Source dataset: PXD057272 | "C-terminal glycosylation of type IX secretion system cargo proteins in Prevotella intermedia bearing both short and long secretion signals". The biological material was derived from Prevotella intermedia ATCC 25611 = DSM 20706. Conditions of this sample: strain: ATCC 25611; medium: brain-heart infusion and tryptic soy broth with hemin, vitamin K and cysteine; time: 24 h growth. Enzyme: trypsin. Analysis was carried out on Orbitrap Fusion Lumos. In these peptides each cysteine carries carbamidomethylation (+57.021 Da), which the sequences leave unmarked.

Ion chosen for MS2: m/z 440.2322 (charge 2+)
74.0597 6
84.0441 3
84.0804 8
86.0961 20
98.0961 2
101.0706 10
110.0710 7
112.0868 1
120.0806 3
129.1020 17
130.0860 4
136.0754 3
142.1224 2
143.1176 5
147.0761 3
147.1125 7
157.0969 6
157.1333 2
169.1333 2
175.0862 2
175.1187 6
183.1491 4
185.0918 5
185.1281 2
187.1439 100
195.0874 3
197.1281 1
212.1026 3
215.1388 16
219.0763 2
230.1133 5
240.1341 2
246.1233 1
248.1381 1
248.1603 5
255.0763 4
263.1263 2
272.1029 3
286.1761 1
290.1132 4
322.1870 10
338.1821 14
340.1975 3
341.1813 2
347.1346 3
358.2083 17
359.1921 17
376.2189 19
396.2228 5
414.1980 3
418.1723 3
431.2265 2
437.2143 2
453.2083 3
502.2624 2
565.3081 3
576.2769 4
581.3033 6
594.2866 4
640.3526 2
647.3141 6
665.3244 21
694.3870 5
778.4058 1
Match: TLAW[Dioxidation]QTK 90%
PTMs: dioxidation on W4; Monoisotopic mass: 878.4498 Da; Error: +0.1 ppm; Cleavages seen: 6 of 6; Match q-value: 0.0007; Order not shown by the fragments: none
Fragment annotation: 74.0597: a1 | 84.0441: imm(Q-NH3) | 84.0804: imm(K-NH3) | 86.0961: imm(L/I) | 101.0706: imm(Q) | 129.1020: y1-H2O | 130.0860: y1-NH3 | 147.1125: y1 | 157.1333: int(LA-CO) | 185.1281: int(LA) | 187.1439: a2 | 197.1281: b2-H2O | 212.1026: int(QT-H2O) | 215.1388: b2 | 230.1133: int(QT) | 248.1603: y2 | 286.1761: b3 | 290.1132: int(AW[Dioxidation]) | 347.1346: int(W[Dioxidation]Q) | 358.2083: y3-H2O | 359.1921: y3-NH3 | 376.2189: y3 | 418.1723: int(AW[Dioxidation]Q) | 431.2265: precursor-H2O^2 | 576.2769: y4-H2O | 594.2866: y4 | 647.3141: y5-H2O | 665.3244: y5 | 778.4058: y6